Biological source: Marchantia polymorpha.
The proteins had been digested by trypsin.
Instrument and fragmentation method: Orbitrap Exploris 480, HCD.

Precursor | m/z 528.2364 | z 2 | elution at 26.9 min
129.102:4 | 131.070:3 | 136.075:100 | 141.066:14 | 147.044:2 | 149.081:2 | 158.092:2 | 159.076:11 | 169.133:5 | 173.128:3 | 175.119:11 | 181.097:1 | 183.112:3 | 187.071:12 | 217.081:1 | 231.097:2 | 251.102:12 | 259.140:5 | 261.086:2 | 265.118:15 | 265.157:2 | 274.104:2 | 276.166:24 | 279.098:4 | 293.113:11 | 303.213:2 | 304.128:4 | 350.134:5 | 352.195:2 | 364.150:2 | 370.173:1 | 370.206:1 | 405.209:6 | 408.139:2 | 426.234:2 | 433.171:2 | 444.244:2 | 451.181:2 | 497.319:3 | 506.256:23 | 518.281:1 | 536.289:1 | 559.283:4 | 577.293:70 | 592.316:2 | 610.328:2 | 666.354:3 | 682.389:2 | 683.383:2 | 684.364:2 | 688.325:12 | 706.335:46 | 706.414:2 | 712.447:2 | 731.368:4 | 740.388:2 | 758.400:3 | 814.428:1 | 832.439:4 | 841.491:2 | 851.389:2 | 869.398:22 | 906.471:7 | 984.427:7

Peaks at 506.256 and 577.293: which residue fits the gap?
The step is 71.037; alanine (A) has residue mass 71.037 and matches it.

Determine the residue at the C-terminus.
Arginine (R)

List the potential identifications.
ADYEATETR, 99%

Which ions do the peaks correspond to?
* 136.075 = imm(Y)
* 158.092 = y(1)-NH3+
* 159.076 = a(2)+
* 175.119 = y(1)+
* 187.071 = b(2)+
* 231.097 = TE internal
* 251.102 = DY-CO internal
* 259.140 = y(2)-NH3+
* 265.118 = YE-CO internal
* 276.166 = y(2)+
* 279.098 = DY internal
* 293.113 = YE internal
* 350.134 = b(3)+
* 364.150 = YEA internal
* 405.209 = y(3)+
* 408.139 = DYE internal
* 506.256 = y(4)+
* 559.283 = y(5)-H2O+
* 577.293 = y(5)+
* 688.325 = y(6)-H2O+
* 706.335 = y(6)+
* 851.389 = y(7)-H2O+
* 869.398 = y(7)+
* 984.427 = y(8)+

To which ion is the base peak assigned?
Assignment for m/z 136.075: imm(Y), i.e. the immonium ion of tyrosine.

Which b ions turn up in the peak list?
b2 and b3.

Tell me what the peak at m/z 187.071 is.
That peak, m/z 187.071, is b(2)+: the first 2 residues (AD), charge 1+.